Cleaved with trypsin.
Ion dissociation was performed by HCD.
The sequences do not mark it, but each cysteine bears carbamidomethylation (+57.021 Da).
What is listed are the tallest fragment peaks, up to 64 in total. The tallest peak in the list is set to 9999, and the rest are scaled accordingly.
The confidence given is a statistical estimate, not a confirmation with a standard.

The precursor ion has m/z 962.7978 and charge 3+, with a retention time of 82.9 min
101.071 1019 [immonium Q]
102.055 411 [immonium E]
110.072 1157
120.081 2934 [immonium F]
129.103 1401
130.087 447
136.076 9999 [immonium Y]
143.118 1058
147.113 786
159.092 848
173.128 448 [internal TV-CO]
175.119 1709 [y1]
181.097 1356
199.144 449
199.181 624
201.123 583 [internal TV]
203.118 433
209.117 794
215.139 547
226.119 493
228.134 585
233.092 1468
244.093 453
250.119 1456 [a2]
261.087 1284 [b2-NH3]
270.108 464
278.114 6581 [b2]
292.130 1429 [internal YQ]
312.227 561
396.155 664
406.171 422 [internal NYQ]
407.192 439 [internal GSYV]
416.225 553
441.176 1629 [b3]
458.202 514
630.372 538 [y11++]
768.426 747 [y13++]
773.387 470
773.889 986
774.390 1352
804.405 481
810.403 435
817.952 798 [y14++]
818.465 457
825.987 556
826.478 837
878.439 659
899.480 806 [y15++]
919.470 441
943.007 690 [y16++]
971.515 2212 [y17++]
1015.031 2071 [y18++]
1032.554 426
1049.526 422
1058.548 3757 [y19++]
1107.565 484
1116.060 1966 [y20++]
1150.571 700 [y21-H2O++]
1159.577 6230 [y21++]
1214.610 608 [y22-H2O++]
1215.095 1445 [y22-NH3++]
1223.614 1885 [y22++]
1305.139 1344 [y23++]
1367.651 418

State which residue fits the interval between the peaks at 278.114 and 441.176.
The distance between the peaks is 163.062, which fits the residue mass of tyrosine (Y), 163.063.

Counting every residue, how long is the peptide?
Residues: 25.

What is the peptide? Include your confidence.
YNYQSDSSGSYVFECTVATVLALRR [99%]

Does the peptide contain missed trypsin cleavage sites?
missed=1; after R24.